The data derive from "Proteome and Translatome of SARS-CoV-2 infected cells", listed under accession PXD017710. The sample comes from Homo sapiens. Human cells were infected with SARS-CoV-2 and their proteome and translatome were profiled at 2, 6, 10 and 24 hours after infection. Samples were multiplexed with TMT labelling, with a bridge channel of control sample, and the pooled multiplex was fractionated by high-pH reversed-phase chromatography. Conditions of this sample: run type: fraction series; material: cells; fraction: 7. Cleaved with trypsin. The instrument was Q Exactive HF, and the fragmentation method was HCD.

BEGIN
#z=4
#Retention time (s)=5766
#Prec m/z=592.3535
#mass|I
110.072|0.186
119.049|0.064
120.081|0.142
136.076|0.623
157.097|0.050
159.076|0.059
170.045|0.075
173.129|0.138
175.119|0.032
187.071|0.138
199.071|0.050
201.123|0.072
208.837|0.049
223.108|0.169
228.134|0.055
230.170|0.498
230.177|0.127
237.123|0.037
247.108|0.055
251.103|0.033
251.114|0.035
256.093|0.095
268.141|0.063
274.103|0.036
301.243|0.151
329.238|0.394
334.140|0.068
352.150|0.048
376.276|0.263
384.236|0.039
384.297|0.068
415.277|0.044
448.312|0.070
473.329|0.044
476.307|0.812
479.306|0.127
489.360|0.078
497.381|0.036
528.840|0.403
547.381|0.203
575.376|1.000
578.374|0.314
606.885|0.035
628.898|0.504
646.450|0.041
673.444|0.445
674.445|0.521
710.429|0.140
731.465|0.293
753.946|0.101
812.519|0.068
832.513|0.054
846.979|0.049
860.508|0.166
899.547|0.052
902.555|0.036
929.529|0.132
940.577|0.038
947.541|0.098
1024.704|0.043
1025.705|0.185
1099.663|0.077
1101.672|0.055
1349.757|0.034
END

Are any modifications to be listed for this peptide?
Yes. To be listed: a TMT 6/10/11-plex tag on the N-terminus and a TMT 6/10/11-plex tag on K17.

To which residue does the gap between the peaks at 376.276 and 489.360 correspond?
Subtraction gives 113.084, which matches the residue mass of leucine or isoleucine (L/I) (113.084).

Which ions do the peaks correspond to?
y1 (376.276), y2 (489.360), y4 (673.444), y5^2 (415.277), y6^2 (479.306), y7^2 (528.840), y8^2 (578.374), y9^2 (628.898), y10^2 (710.429), y11^2 (753.946), y13^2 (846.979), b1 (329.238), b2 (476.307), b3 (575.376), b4 (674.445), b5 (731.465), b6 (860.508), b7 (947.541), y5-17 (812.519), y6-17 (940.577), b7-18 (929.529), a1 (301.243), a2 (448.312), a3 (547.381), a4 (646.450), a6 (832.513), internal VG (157.097), internal GE-28 (159.076), internal TV-28 (173.129), internal GE (187.071), internal TV (201.123), internal SY-28 (223.108), internal VQ (228.134), internal SY (251.103), internal GES-18 (256.093), internal GES (274.103), internal SYT-18 (334.140), internal SYT (352.150), internal VQR (384.236), immonium F (120.081), immonium Y (136.076), intact tag (230.170)

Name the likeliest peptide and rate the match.
(tmt)-VFVVGESYTVVQRPSLK(tmt)
Probability correct: 99%
Also possible: none close

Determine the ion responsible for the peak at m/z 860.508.
The ion observed at m/z 860.508 is b6. It represents the first 6 residues (VFVVGE), charge 1+.